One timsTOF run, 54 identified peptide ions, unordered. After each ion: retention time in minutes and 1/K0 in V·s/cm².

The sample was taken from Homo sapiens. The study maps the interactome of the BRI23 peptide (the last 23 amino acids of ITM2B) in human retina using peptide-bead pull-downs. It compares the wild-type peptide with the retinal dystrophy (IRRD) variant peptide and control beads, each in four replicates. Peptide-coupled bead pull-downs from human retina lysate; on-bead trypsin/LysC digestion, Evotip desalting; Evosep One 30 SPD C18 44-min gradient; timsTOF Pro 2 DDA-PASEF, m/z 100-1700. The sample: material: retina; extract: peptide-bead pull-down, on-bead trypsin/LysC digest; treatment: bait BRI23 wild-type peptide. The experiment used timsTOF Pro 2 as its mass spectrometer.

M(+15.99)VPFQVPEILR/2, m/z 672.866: 38.9 min, 1/K0 0.949
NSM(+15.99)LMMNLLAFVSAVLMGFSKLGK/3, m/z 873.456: 42.8 min, 1/K0 1.158
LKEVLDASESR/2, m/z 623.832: 11.6 min, 1/K0 0.937
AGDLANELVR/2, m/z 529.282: 22.1 min, 1/K0 0.852
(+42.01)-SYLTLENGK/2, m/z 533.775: 41.2 min, 1/K0 0.838
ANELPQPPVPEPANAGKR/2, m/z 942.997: 20.9 min, 1/K0 1.141
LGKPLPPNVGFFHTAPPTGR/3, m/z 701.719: 29.0 min, 1/K0 1.016
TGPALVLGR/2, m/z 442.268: 21.5 min, 1/K0 0.779
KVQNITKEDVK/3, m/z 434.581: 6.4 min, 1/K0 0.761
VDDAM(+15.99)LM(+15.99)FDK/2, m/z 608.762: 32.1 min, 1/K0 0.902
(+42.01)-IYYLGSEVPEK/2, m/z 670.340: 32.4 min, 1/K0 0.969
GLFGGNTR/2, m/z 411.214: 15.4 min, 1/K0 0.762
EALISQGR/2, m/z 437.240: 10.6 min, 1/K0 0.783
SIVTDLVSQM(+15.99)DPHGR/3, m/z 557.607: 38.4 min, 1/K0 0.843
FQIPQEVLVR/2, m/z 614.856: 34.1 min, 1/K0 1.001
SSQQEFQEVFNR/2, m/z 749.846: 26.7 min, 1/K0 1.008
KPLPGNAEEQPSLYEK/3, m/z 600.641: 15.5 min, 1/K0 0.904
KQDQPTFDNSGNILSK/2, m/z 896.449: 19.3 min, 1/K0 1.101
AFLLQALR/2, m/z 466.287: 35.1 min, 1/K0 0.832
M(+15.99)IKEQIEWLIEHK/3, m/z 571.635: 35.0 min, 1/K0 0.851
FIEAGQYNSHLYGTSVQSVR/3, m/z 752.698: 24.3 min, 1/K0 1.024
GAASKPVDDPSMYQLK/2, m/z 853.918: 18.5 min, 1/K0 1.075
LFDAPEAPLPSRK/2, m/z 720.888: 22.7 min, 1/K0 1.028
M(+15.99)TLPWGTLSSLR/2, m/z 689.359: 37.1 min, 1/K0 0.974
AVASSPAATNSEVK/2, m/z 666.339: 8.3 min, 1/K0 0.948
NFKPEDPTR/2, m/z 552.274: 9.0 min, 1/K0 0.865
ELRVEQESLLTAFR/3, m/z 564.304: 34.7 min, 1/K0 0.845
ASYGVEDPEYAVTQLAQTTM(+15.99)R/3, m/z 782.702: 39.6 min, 1/K0 1.038
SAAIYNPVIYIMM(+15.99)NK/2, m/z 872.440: 42.1 min, 1/K0 1.135
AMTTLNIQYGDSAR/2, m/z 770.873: 24.6 min, 1/K0 1.041
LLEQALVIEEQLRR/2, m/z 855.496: 36.9 min, 1/K0 1.166
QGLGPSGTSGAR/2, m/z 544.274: 8.1 min, 1/K0 0.847
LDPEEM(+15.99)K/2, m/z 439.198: 11.8 min, 1/K0 0.760
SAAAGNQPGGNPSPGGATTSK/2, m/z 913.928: 7.1 min, 1/K0 1.089
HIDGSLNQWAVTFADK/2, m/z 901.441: 34.3 min, 1/K0 1.128
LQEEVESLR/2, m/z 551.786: 15.6 min, 1/K0 0.882
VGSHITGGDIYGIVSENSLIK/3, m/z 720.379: 35.1 min, 1/K0 1.011
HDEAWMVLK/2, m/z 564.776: 26.1 min, 1/K0 0.891
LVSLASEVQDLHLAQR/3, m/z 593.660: 35.2 min, 1/K0 0.867
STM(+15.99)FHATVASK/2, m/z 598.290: 12.2 min, 1/K0 0.911
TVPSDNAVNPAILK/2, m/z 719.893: 23.6 min, 1/K0 1.006
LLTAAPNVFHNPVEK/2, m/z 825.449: 27.6 min, 1/K0 1.175
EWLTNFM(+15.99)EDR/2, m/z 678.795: 37.4 min, 1/K0 0.957
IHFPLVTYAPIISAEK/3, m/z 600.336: 38.8 min, 1/K0 0.915
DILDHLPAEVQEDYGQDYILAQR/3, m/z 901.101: 39.0 min, 1/K0 1.069
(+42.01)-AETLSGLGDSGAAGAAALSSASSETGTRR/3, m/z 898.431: 33.0 min, 1/K0 1.192
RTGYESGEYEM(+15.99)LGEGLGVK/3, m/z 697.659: 30.2 min, 1/K0 0.952
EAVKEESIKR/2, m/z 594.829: 5.7 min, 1/K0 0.878
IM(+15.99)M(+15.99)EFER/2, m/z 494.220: 23.7 min, 1/K0 0.837
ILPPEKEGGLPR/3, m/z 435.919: 15.2 min, 1/K0 0.786
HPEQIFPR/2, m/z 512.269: 14.2 min, 1/K0 0.856
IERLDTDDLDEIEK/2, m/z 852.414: 25.2 min, 1/K0 1.087
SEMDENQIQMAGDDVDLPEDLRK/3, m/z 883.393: 31.4 min, 1/K0 0.990
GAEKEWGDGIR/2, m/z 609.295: 13.1 min, 1/K0 0.911